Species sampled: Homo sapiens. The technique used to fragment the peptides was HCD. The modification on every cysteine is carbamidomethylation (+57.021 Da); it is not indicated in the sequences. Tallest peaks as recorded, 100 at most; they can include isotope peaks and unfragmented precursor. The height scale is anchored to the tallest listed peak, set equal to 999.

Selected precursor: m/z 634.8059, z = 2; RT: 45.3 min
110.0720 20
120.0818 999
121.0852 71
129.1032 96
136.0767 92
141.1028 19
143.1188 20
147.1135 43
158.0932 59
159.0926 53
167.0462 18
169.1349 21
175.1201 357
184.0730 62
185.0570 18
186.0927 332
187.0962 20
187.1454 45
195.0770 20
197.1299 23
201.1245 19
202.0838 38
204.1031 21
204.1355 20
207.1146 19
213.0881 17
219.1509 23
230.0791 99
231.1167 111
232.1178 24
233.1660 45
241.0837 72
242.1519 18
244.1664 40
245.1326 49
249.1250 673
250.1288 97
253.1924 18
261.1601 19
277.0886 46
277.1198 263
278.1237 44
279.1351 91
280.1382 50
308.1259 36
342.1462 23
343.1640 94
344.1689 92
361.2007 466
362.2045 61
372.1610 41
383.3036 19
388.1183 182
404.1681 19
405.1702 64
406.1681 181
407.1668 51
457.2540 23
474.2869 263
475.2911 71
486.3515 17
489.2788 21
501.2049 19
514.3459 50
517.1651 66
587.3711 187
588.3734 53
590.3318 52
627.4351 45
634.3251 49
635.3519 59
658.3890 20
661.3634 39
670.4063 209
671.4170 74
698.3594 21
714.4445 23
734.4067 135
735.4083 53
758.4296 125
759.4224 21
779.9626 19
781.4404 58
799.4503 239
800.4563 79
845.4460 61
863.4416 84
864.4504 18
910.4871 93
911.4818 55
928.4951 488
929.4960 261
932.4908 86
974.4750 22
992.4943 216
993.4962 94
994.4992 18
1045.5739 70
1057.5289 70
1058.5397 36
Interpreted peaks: 120.0818 F immonium, 121.0852 F immonium+i, 158.0932 y1-NH3, 159.0926 W immonium, 175.1201 y1, 249.1250 a2, 250.1288 a2+i, 277.0886 EM(+15.99) internal, 277.1198 b2, 278.1237 b2+i, 361.2007 y2, 362.2045 y2+i, 406.1681 b3, 457.2540 y3-NH3, 474.2869 y3, 475.2911 y3+i, 587.3711 y4, 588.3734 y4+i, 670.4063 y5-CH4SO, 734.4067 y5, 735.4083 y5+i, 799.4503 y6-CH4SO, 800.4563 y6-CH4SO+i, 845.4460 y6-H2O, 928.4951 y7-CH4SO, 929.4960 y7-CH4SO+i, 974.4750 y7-H2O, 992.4943 y7, 993.4962 y7+i, 994.4992 y7+2i
Proposed sequence: FEEEM(+15.99)LLWR [0.99]
Modified residues: oxidation on M5
Molecular formula: C58H85N13O17S
Monoisotopic mass: 1267.5907 Da
Error: +5.1 ppm
Matched intensity: 62%
Source protein: 1-aminocyclopropane-1-carboxylate synthase-like protein 1 (ACCS, Q96QU6)
Residues: 425-433
Protein's organism: Homo sapiens
Precursor neutral mass: 1267.597 Da
Residues the ladder does not order: F1-E2